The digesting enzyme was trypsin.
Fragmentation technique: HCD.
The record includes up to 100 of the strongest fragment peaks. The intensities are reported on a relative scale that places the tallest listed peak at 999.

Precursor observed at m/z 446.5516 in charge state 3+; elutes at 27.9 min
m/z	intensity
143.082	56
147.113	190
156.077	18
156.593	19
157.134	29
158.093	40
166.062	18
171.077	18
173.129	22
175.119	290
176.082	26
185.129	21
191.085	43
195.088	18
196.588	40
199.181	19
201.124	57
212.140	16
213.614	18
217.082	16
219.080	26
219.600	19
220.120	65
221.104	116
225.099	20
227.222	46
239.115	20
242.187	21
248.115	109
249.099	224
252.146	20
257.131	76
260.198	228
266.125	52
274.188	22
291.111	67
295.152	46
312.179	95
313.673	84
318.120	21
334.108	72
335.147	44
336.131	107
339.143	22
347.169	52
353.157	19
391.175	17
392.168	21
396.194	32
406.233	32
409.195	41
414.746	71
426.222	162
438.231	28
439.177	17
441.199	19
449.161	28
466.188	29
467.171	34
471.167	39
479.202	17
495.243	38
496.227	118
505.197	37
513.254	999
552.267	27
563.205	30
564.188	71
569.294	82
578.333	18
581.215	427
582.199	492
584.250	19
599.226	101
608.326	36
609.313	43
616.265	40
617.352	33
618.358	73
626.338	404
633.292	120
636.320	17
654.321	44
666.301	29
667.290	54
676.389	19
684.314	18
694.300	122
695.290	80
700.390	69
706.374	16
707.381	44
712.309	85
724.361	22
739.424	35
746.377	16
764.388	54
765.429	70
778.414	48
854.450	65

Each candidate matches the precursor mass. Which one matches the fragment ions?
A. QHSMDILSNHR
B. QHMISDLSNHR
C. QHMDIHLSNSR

It is A, QHSMDILSNHR. Matched b and y ion counts: 15 for A, 11 for B and 2 for C.

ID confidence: high, 99%
Fragment matches:
* 175.12 = y1
* 312.18 = y2
* 156.59 = y2++
* 426.22 = y3
* 213.61 = y3++
* 513.25 = y4
* 257.13 = y4++
* 626.34 = y5
* 313.67 = y5++
* 739.42 = y6
* 854.45 = y7
* 266.13 = b2
* 353.16 = b3
* 599.23 = b5
* 712.31 = b6
* 158.09 = y1-NH3
* 295.15 = y2-NH3
* 409.20 = y3-NH3
* 495.24 = y4-H2O
* 496.23 = y4-NH3
* 608.33 = y5-H2O
* 609.31 = y5-NH3
* 248.12 = b2-H2O
* 249.10 = b2-NH3
* 335.15 = b3-H2O
* 336.13 = b3-NH3
* 466.19 = b4-H2O
* 467.17 = b4-NH3
* 581.22 = b5-H2O
* 582.20 = b5-NH3
* 291.11 = b5-H2O++
* 694.30 = b6-H2O
* 695.29 = b6-NH3
* 684.31 = a6
* 173.13 = internal-LS-CO
* 191.09 = internal-SM-CO
* 201.12 = internal-LS
* 219.08 = internal-SM
* 225.10 = internal-HS
* 334.11 = internal-SMD
* 339.14 = internal-SNH
* 471.17 = internal-HSMD